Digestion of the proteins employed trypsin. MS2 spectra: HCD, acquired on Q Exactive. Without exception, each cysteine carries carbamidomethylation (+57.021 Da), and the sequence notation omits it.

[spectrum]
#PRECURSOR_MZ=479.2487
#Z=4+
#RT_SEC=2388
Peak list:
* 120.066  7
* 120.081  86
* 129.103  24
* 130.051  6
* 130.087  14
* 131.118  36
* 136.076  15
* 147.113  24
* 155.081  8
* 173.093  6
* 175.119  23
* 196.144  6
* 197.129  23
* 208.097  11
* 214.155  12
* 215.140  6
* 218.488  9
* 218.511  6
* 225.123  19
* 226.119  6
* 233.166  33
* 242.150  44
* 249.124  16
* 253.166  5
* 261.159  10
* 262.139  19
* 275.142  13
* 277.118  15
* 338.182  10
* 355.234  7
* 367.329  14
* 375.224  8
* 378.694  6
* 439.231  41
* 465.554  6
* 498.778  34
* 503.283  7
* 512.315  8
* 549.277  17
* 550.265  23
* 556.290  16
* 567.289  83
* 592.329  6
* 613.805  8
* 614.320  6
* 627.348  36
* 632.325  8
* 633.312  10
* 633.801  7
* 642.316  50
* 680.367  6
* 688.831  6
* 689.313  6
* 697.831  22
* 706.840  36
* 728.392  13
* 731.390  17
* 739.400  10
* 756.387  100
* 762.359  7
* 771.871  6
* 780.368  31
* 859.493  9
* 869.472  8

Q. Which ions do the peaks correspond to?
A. 147.113 y1 +K | 262.139 y2 +D | 375.224 y3 +L | 503.283 y4 +Q | 632.325 y5 +E | 731.390 y6 +V | 859.493 y7 +K | 498.778 y8^2 +H | 556.290 y9^2 +D | 613.805 y10^2 +D | 642.316 y11^2 +G | 706.840 y12^2 +E | 780.368 y13^2 +F | 242.150 b2 +LQ | 355.234 b3 +L | 129.103 y1-H2O | 130.087 y1-NH3 | 633.801 y11-NH3^2 | 225.123 b2-NH3 | 614.320 b5-NH3 | 633.312 b11-NH3^2 | 697.831 b12-NH3^2 | 214.155 a2 | 233.166 internal LF-CO | 249.124 internal FE-CO | 261.159 internal LF | 277.118 internal FE | 120.081 immonium F

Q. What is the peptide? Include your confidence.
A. LQLFEGDDHKVEQLDK (high, 99%)

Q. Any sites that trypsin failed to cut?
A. 1 altogether: after K10.

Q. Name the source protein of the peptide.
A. Adenylosuccinate lyase (ADSL, P30566), residues 209 to 224.

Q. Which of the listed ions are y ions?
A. y1, y2, y3, y4, y5, y6, y7, y8, y9, y10, y11, y12 and y13.